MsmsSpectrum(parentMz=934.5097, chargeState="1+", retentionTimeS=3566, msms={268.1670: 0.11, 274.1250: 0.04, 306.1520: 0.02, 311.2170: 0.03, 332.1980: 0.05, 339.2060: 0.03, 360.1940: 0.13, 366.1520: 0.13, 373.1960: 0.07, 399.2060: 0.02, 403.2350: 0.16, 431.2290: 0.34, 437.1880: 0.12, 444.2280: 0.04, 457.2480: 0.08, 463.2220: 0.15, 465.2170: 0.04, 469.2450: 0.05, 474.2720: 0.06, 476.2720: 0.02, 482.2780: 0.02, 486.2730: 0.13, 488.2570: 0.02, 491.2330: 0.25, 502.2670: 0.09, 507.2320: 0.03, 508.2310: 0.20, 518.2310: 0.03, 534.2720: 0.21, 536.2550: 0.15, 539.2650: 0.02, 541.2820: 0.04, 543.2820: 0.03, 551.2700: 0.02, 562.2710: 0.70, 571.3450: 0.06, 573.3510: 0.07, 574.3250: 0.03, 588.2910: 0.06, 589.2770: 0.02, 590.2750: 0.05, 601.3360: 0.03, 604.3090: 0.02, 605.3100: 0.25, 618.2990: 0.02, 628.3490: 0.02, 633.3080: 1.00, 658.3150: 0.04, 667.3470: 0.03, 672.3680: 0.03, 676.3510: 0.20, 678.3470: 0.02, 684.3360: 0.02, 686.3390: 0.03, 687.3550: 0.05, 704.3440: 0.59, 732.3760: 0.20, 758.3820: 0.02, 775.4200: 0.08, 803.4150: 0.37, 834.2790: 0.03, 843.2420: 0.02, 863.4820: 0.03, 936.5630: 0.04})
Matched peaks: y(6) = 667.35, y(8) +PV = 863.48, b(3) +APV = 268.17, b(4) +Y = 431.23, b(5) +M = 562.27, b(6) +A = 633.31, b(7) +A = 704.34, b(8) +V = 803.42, b(7)-H2O = 686.34, a(4) = 403.24, a(5) = 534.27, a(6) = 605.31, a(7) = 676.35, a(8) = 775.42, internal MAA = 274.13, internal PVY = 360.19, internal YMA = 366.15, internal MAAV = 373.20, internal YMAA = 437.19, internal VYMA = 465.22, internal PVYM = 491.23
Ranked matches: {"APVYMAAVL": 0.85, "APVYMAAVI": 0.10}
PTMs: none
Calculated monoisotopic mass: 933.4994 Da
Intensity explained: 69%
Bond coverage: 7 of 8
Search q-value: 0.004
Measured neutral mass: 933.502 Da
Order not shown by the fragments: P2-V3

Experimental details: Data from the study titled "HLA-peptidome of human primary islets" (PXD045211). Sample origin: Homo sapiens. Sample details: material: pancreatic islets; clinical group: non-diabetic donor; treatment: none (untreated); extract: HLA class I-bound peptides (W6/32 immunoprecipitation). Digestion: none; peptides measured without protease treatment. Acquisition instrument: timsTOF SCP.